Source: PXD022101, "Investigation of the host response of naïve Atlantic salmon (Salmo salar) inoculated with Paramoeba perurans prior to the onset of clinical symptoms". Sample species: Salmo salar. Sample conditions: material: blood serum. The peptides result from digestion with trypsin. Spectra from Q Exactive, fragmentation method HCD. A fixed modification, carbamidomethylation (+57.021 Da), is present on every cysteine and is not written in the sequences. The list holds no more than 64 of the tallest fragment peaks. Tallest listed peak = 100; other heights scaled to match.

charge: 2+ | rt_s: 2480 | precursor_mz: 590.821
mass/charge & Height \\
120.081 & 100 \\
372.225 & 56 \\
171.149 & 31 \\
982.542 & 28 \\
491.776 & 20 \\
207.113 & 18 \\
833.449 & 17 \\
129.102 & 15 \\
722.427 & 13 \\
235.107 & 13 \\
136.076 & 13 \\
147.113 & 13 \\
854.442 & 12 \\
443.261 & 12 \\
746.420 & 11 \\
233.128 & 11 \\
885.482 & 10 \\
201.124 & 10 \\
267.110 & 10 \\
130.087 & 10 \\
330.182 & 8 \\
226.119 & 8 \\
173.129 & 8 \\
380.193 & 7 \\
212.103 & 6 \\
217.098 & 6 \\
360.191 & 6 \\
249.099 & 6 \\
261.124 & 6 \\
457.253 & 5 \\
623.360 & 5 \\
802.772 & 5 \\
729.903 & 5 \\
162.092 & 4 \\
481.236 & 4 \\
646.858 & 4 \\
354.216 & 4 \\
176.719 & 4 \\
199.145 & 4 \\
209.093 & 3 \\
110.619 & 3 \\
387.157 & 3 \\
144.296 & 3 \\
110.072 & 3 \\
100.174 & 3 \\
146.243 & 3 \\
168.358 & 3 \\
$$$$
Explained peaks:
- 147.113: y1 +K
- 372.225: y4 +PGA
- 443.261: y5 +A
- 746.420: y8 +GVF
- 833.449: y9 +S
- 235.107: b2 +FS
- 129.102: y1-H2O
- 130.087: y1-NH3
- 201.124: y2-NH3
- 354.216: y4-H2O
- 217.098: b2-H2O
- 330.182: b3-H2O
- 207.113: a2
- 226.119: int. APG
- 120.081: F immonium
Call: FSLSGVFAPGAK
ID confidence: very high
Other contenders: -
Theoretical neutral mass: 1179.6288 Da
Observed mass: 1179.627 Da
Residues the ladder does not order: F1-S2, G5-F7, P9-A11